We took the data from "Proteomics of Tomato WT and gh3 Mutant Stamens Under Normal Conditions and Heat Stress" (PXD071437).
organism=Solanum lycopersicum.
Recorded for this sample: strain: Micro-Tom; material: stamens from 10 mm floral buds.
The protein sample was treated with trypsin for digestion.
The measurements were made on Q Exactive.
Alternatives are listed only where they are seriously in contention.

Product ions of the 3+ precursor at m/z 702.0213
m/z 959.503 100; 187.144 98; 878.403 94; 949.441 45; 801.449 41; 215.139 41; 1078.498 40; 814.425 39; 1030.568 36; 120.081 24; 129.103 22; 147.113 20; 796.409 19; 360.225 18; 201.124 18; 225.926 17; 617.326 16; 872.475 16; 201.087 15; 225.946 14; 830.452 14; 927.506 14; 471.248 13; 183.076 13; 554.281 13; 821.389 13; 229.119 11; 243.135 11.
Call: TIELLDELVEAGSENMNVK - 99%
Chemical formula: C89H150N22O34S | Calculated monoisotopic mass: 2103.0406 Da | Bonds covered: 9 of 18 | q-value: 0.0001 | Protein match: CCT-theta (LOC101262749, A0A3Q7EJA6) | Stretches of unproven order: T1-I2, E3-E7, S13-M16, N17-V18
Marked peaks: 129.103 (y1-H2O+), 147.113 (y1+), 183.076 (int. EA-H2O), 187.144 (a2+), 201.087 (int. EA), 201.124 (int. LD-CO), 215.139 (b2+), 229.119 (int. LD), 243.135 (int. IE), 360.225 (y3+), 471.248 (int. ELLD), 796.409 (b7-H2O+), 814.425 (b7+), 821.389 (y7+), 878.403 (y8+), 927.506 (b8+), 949.441 (y9+), 1078.498 (y10+)
Likely interfering peptide: RYPTLQAEIASAAIEALER [z=3] - 617.326 (y5+), 801.449 (y7+), 830.452 (b7+), 959.503 (b8+)